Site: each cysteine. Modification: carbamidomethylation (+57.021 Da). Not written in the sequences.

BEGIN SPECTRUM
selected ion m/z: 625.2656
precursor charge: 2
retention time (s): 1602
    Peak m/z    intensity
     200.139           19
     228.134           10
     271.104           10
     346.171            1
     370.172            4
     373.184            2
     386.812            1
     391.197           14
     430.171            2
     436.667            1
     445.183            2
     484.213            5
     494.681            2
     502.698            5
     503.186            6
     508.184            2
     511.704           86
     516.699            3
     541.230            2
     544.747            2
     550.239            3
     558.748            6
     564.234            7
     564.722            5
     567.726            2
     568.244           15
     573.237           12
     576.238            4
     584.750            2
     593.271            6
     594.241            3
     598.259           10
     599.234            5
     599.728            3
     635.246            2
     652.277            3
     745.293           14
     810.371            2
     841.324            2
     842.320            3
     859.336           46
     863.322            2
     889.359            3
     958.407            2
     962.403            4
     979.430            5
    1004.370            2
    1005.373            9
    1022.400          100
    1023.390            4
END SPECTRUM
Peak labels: y2 = 271.104, y3 = 370.172, y4 = 484.213, y5 = 598.259, y6 = 745.293, y7 = 859.336, y7 2+ = 430.171, y8 = 1022.400, y8 2+ = 511.704, y9 2+ = 568.244, b2 = 228.134, b3 = 391.197, b5 = 652.277, b8 = 979.430, b9 2+ = 558.748, y7-H2O = 841.324, y8-CH4SO = 958.407, y8-NH3 = 1005.373, y8-H2O 2+ = 502.698, y8-NH3 2+ = 503.186, b3-H2O = 373.184, b5-NH3 = 635.246, b8-NH3 = 962.403, b9-NH3 2+ = 550.239, a2 = 200.139, prec-CH4SO 2+ = 593.271
Peptide call: NIYNM[Oxidation]NNVHD (secure)
Mods: oxidation on M5
Monoisotopic mass: 1248.5193 Da
Explained intensity: 84%
Cleavages seen: 9 of 9
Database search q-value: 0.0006
Protein match: Merozoite surface protein MSA180 (PF3D7_1014100, Q8IJQ4)
Position in protein: 703-712
Protein's organism: Plasmodium falciparum
Order taken from the database: none

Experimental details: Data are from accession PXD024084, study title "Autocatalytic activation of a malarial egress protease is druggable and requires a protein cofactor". The specimen is from Plasmodium falciparum 3D7. Schizont lysates were immunoprecipitated with anti-HA magnetic beads, separated by SDS-PAGE, and Coomassie bands were excised and digested in-gel with trypsin. Nano-LC on a C18 EasySpray column, DDA on an Orbitrap Fusion Lumos. Experimental condition: material: schizonts (in human erythrocytes); extract: anti-HA immunoprecipitate, SDS-PAGE gel band; fraction: gel band J. Protease: trypsin. For these measurements the instrument was Orbitrap Fusion Lumos and fragmentation was done by CID.